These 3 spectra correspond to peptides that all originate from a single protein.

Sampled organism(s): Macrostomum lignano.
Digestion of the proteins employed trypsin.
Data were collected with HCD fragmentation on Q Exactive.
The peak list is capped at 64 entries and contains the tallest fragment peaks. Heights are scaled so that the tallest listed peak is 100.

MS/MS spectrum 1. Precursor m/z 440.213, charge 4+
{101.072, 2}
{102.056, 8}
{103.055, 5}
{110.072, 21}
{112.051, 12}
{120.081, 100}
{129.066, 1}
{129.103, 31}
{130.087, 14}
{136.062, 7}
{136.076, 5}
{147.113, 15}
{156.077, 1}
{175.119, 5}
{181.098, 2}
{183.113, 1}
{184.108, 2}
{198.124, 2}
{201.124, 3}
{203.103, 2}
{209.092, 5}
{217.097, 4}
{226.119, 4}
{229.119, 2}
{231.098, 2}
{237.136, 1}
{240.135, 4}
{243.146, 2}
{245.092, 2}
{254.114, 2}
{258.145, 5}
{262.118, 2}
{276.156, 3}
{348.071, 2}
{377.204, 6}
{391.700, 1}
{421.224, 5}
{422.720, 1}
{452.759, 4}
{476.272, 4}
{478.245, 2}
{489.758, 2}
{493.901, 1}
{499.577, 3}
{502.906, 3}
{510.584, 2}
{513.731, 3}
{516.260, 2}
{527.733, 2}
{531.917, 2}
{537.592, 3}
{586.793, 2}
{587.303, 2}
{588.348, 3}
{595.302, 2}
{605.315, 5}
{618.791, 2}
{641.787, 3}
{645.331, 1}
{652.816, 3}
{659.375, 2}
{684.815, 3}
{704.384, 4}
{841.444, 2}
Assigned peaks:
m/z 147.11: y1 +K
m/z 276.16: y2 +E
m/z 377.20: y3 +T
m/z 476.27: y4 +V
m/z 605.32: y5 +E
m/z 704.38: y6 +V
m/z 841.44: y7 +H
m/z 421.22: y7^2
m/z 489.76: y8^2 +H
m/z 684.82: y11^2 +DQM[Oxidation]
m/z 499.58: y12^3 +K
m/z 537.59: y13^3 +N
m/z 262.12: b2 +FN
m/z 527.73: b8^2
m/z 641.79: b10^2 +VE
m/z 129.10: y1-H2O
m/z 130.09: y1-NH3
m/z 258.15: y2-H2O
m/z 587.30: y5-H2O
m/z 618.79: y10-NH3^2
m/z 652.82: y11-CH4SO^2
m/z 245.09: b2-NH3
m/z 183.11: int(VT-H2O)
m/z 201.12: int(VT)
m/z 203.10: int(TE-CO)
m/z 229.12: int(VE)
m/z 231.10: int(TE)
m/z 237.14: int(HV)
m/z 243.15: int(NK)
m/z 101.07: Imm-Q
m/z 102.06: Imm-E
m/z 110.07: Imm-H
m/z 120.08: Imm-F
Peptide: FNKDQM[Oxidation]HHVEVTEK
Probability correct: 0.99

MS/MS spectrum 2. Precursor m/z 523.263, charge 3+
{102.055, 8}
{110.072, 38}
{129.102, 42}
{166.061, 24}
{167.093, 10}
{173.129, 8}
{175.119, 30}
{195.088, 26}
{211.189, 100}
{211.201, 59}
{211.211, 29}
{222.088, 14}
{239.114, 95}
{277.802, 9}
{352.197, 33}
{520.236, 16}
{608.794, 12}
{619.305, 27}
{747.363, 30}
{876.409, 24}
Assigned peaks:
m/z 175.12: y1 +R
m/z 520.24: y4 +ESE
m/z 619.31: y5 +V
m/z 747.36: y6 +Q
m/z 876.41: y7 +E
m/z 608.79: y10^2 +PDK
m/z 239.11: b2 +TH
m/z 352.20: b3 +L
m/z 102.06: Imm-E
m/z 110.07: Imm-H
Peptide: THLPDKEQVESER
Probability correct: 0.99

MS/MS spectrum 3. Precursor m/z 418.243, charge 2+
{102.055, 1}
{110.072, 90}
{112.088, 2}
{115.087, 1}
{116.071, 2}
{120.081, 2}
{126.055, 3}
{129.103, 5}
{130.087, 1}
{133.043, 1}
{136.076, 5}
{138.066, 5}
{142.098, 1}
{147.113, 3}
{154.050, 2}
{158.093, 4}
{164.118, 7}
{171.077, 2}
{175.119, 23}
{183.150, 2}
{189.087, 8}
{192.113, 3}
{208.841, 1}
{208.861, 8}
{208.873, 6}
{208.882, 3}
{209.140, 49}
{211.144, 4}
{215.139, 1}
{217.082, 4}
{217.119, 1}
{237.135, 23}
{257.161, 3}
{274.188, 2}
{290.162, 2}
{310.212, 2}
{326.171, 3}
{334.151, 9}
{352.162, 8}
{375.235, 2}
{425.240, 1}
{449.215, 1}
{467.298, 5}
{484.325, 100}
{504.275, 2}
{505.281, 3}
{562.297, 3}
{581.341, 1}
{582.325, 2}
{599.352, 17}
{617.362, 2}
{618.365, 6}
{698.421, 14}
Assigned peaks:
m/z 175.12: y1 +R
m/z 274.19: y2 +V
m/z 484.33: y4 +PL
m/z 599.35: y5 +D
m/z 698.42: y6 +V
m/z 237.14: b2 +HV
m/z 352.16: b3 +D
m/z 449.22: b4 +P
m/z 562.30: b5 +L
m/z 158.09: y1-NH3
m/z 257.16: y2-NH3
m/z 467.30: y4-NH3
m/z 581.34: y5-H2O
m/z 582.33: y5-NH3
m/z 334.15: b3-H2O
m/z 209.14: a2
m/z 183.15: int(PL-CO)
m/z 211.14: int(PL)
m/z 310.21: int(PLV)
m/z 326.17: int(DPL)
m/z 425.24: int(VDPL)
m/z 110.07: Imm-H
m/z 112.09: Imm-R-NH3
Peptide: HVDPLVR
Probability correct: 0.99

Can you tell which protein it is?
Thymosin beta (BOX15_Mlig018236g1, A0A267EH22).

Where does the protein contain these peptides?
FNKDQMHHVEVTEK (14-27), THLPDKEQVESER (28-40), HVDPLVR (93-99).

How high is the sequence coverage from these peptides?
29% coverage, from 34 of 118 residues.